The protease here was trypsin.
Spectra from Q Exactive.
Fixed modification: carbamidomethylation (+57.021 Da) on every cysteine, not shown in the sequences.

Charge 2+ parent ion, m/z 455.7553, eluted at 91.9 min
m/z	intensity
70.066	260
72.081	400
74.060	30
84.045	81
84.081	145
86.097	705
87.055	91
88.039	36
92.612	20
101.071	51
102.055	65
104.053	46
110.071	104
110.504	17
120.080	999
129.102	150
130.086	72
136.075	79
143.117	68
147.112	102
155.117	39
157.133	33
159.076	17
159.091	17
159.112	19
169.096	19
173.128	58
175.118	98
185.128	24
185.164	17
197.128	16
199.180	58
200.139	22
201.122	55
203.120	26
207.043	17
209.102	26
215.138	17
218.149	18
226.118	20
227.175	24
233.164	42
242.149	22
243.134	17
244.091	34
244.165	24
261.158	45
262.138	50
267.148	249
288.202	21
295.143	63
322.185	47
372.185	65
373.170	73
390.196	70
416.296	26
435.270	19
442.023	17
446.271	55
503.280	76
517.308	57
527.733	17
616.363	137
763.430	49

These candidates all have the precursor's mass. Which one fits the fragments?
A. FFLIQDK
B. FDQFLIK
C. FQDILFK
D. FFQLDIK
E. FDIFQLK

A; FFLIQDK.

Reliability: 99%
Interpreted peaks: imm. Q-17 = 84.045, imm. K-17 = 84.081, imm. L/I = 86.097, imm. D = 88.039, imm. Q = 101.071, imm. F = 120.080, y1-18 = 129.102, y1-17 = 130.086, y1 = 147.112, int. LI-28 = 199.180, int. LI = 227.175, int. FL-28 = 233.164, int. IQ = 242.149, int. QD = 244.091, int. FL = 261.158, y2 = 262.138, a2 = 267.148, b2 = 295.143, y3-18 = 372.185, y3-17 = 373.170, y3 = 390.196, y4 = 503.280, y5 = 616.363, y6 = 763.430